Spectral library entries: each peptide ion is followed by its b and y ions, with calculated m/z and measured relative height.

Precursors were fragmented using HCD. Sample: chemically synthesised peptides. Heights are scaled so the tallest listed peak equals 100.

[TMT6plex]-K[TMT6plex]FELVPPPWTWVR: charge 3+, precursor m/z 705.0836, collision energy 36
175.119 ... 12 y(1);
294.218 ... 5 b(1)²⁺;
367.752 ... 4 b(2)²⁺;
422.727 ... 11 y(6)²⁺;
432.273 ... 97 b(3)²⁺;
460.267 ... 3 y(3);
471.253 ... 46 y(7)²⁺;
488.815 ... 95 b(4)²⁺;
519.780 ... 27 y(8)²⁺;
538.349 ... 75 b(5)²⁺;
561.314 ... 5 y(4);
586.876 ... 10 b(6)²⁺;
587.428 ... 3 b(1);
635.402 ... 1 b(7)²⁺;
734.497 ... 3 b(2);
747.394 ... 6 y(5);
844.446 ... 36 y(6);
863.539 ... 19 b(3);
941.499 ... 40 y(7);
970.066 ... 1 b(12)²⁺;
976.623 ... 34 b(4);
1038.552 ... 100 y(8);
1075.692 ... 37 b(5);
1137.620 ... 9 y(9);
1250.704 ... 8 y(10);
1379.747 ... 2 y(11);
1526.815 ... 2 y(12)

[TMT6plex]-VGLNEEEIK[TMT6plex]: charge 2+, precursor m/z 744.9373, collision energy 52
329.239 ... 83 b(1);
376.276 ... 49 y(1);
386.260 ... 100 b(2);
489.360 ... 13 y(2);
499.344 ... 21 b(3);
613.387 ... 22 b(4);
618.402 ... 3 y(3);
742.430 ... 11 b(5);
747.445 ... 1 y(4);
871.472 ... 7 b(6);
1000.515 ... 2 b(7)

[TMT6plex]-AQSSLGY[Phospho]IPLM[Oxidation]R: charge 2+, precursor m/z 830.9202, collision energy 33
175.119 ... 100 y(1);
301.207 ... 78 b(1);
322.154 ... 36 y(2);
429.266 ... 72 b(2);
435.238 ... 4 y(3);
516.298 ... 35 b(3);
532.291 ... 45 y(4);
603.330 ... 37 b(4);
645.375 ... 9 y(5);
716.414 ... 44 b(5);
773.435 ... 31 b(6);
945.426 ... 14 y(7);
1016.465 ... 51 b(7);
1058.510 ... 5 y(8);
1129.549 ... 79 b(8);
1145.542 ... 6 y(9);
1226.602 ... 5 b(9);
1232.574 ... 10 y(10);
1339.686 ... 30 b(10);
1486.721 ... 5 b(11)

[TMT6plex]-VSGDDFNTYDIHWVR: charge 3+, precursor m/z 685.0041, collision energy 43
175.119 ... 27 y(1);
274.187 ... 12 y(2);
299.166 ... 12 y(4)²⁺;
329.239 ... 22 b(1);
416.271 ... 10 b(2);
460.267 ... 26 y(3);
473.292 ... 7 b(3);
588.319 ... 28 b(4);
597.326 ... 22 y(4);
703.346 ... 100 b(5);
710.410 ... 24 y(5);
825.437 ... 19 y(6);
850.414 ... 18 b(6);
964.457 ... 10 b(7);
988.500 ... 9 y(7);
1089.548 ... 6 y(8);
1203.591 ... 2 y(9);
1343.595 ... 2 b(10)

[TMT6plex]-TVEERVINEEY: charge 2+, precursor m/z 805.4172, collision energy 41
182.081 ... 29 y(1);
331.218 ... 55 b(1);
422.740 ... 45 b(5)²⁺;
430.286 ... 59 b(2);
559.329 ... 100 b(3);
585.838 ... 12 b(8)²⁺;
650.359 ... 12 b(9)²⁺;
688.371 ... 59 b(4);
714.880 ... 10 b(10)²⁺;
844.473 ... 8 b(5);
922.463 ... 31 y(7);
1051.505 ... 47 y(8);
1180.548 ... 12 y(9);
1279.616 ... 20 y(10)

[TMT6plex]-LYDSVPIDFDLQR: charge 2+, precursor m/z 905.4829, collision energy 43
175.119 ... 62 y(1);
303.178 ... 11 y(2);
343.254 ... 52 b(1);
416.262 ... 100 y(3);
506.318 ... 17 b(2);
531.289 ... 6 y(4);
621.345 ... 94 b(3);
678.357 ... 67 y(5);
708.377 ... 64 b(4);
793.384 ... 5 y(6);
807.445 ... 30 b(5);
904.498 ... 2 b(6);
1003.521 ... 19 y(8);
1017.582 ... 2 b(7);
1102.589 ... 2 y(9);
1132.609 ... 4 b(8);
1189.621 ... 19 y(10);
1304.648 ... 3 y(11);
1394.704 ... 2 b(10);
1467.711 ... 3 y(12)

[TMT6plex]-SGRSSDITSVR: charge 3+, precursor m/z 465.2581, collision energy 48
175.119 ... 87 y(1);
265.666 ... 15 b(3)²⁺;
274.187 ... 9 y(2);
309.182 ... 3 b(4)²⁺;
317.202 ... 12 b(1);
352.698 ... 4 b(5)²⁺;
361.219 ... 21 y(3);
374.224 ... 38 b(2);
410.212 ... 100 b(6)²⁺;
462.267 ... 33 y(4);
466.754 ... 10 b(7)²⁺;
517.277 ... 10 b(8)²⁺;
539.286 ... 3 y(10)²⁺;
560.793 ... 3 b(9)²⁺;
575.351 ... 36 y(5);
610.328 ... 3 b(10)²⁺;
690.378 ... 8 y(6);
777.410 ... 10 y(7);
819.416 ... 4 b(6);
864.442 ... 10 y(8)

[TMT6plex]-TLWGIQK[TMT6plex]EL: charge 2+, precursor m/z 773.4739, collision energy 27
331.218 ... 39 b(1);
444.302 ... 70 b(2);
618.402 ... 17 y(3);
630.381 ... 48 b(3);
643.405 ... 48 b(7)²⁺;
687.403 ... 14 b(4);
707.927 ... 100 b(8)²⁺;
746.461 ... 35 y(4);
800.487 ... 27 b(5);
859.545 ... 12 y(5);
916.567 ... 54 y(6);
928.545 ... 11 b(6);
1102.646 ... 38 y(7);
1215.730 ... 21 y(8)

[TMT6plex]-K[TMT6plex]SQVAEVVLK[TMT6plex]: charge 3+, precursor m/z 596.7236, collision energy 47
294.218 ... 9 b(1)²⁺;
294.718 ... 2 y(3)²⁺;
337.734 ... 20 b(2)²⁺;
376.276 ... 82 y(1);
401.763 ... 100 b(3)²⁺;
451.297 ... 56 b(4)²⁺;
486.816 ... 68 b(5)²⁺;
489.360 ... 66 y(2);
551.337 ... 94 b(6)²⁺;
587.428 ... 13 b(1);
588.428 ... 38 y(3);
600.871 ... 16 b(7)²⁺;
601.371 ... 9 y(9)²⁺;
650.405 ... 4 b(8)²⁺;
674.460 ... 7 b(2);
687.497 ... 12 y(4);
802.519 ... 14 b(3);
816.539 ... 10 y(5);
887.576 ... 7 y(6);
901.587 ... 7 b(4);
972.624 ... 10 b(5);
986.645 ... 2 y(7);
1101.667 ... 15 b(6);
1200.735 ... 5 b(7);
1201.735 ... 3 y(9);
1299.804 ... 2 b(8)